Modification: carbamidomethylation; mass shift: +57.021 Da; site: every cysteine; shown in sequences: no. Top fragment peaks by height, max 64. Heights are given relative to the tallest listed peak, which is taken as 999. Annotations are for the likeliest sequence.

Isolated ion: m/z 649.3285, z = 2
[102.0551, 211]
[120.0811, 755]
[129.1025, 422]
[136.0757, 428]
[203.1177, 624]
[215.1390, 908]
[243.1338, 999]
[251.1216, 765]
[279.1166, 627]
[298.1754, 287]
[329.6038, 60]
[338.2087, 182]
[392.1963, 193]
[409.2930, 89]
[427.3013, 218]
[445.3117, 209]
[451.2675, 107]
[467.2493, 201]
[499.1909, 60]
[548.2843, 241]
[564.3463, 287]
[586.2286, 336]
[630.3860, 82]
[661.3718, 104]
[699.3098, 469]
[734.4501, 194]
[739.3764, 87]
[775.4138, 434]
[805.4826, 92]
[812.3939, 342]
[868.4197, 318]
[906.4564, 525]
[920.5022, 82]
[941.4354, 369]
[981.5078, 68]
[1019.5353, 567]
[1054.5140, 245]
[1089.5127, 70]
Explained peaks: 102.0551: E immonium, 120.0811: F immonium, 251.1216: a2+, 279.1166: b2+, 392.1963: b3+, 548.2843: y4+, 661.3718: y5+, 775.4138: y6+, 906.4564: y7+, 1019.5353: y8+
Candidate peptides:
* FMIMNLMELR: very strong, 99%
Mods: none; Chemical formula: C57H96N14O14S3; Precursor mass error: +2.5 ppm; Intensity explained: 36%; Species: Caenorhabditis elegans; Neutral mass: 1296.642 Da

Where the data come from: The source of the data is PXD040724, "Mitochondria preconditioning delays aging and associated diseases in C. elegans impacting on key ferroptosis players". The sample under study is from Caenorhabditis elegans. Sample details: material: whole worms; extract: tryptic digest of worm lysate. The protease here was trypsin. Measurements were performed with Q Exactive as the instrument.